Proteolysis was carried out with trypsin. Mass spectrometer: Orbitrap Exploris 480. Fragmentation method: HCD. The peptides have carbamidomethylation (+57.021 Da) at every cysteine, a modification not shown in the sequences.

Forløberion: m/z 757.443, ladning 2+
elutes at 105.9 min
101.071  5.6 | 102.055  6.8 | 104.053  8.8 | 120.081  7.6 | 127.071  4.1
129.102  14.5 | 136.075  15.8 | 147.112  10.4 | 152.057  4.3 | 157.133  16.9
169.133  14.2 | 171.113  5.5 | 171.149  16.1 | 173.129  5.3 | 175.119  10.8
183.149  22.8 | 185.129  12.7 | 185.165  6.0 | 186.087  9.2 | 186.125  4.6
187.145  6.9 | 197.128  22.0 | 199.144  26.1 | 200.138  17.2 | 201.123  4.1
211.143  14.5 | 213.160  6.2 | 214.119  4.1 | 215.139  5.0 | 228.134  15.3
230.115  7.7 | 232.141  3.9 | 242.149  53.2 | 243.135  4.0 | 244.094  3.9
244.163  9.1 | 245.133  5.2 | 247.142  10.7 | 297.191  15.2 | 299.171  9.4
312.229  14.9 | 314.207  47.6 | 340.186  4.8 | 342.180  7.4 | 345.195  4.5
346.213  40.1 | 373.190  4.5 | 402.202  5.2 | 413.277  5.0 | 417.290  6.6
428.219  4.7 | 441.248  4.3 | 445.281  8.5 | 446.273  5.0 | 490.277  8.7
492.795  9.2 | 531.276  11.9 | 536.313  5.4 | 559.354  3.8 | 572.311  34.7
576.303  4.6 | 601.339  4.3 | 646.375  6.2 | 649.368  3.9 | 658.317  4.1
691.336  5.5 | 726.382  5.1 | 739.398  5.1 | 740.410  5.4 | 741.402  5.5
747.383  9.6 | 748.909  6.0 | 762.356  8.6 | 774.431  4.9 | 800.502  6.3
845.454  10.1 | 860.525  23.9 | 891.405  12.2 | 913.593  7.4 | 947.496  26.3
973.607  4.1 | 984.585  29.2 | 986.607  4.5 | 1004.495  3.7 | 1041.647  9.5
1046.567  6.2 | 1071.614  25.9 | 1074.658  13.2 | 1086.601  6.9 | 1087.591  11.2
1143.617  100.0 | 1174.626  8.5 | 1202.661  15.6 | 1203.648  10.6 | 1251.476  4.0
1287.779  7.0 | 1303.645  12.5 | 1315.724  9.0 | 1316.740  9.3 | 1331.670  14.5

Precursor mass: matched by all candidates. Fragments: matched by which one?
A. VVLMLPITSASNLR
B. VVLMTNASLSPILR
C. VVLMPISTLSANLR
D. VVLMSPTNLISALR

The peptide is VVLMSPTNLISALR (D). b and y ions matched in the spectrum: 7 for A, 7 for B, 7 for C and 11 for D.

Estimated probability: 0.99
Peak labels:
104.053: imm M
171.149: a2
175.119: y1
199.144: b2
312.229: b3
446.273: y4
492.795: y9 2+
536.313: y10 2+
559.354: y5
649.368: y12-H2O 2+
984.585: y9
1071.614: y10
1202.661: y11
1315.724: y12
Probable co-eluting peptide: AIGMPVSICELIGR, 2+, precursor 758.40. Ions: b2 185.129, y2 232.141, b3 242.149, b4 373.190, y6 747.383, y8 947.496, y9 1046.567, y10 1143.617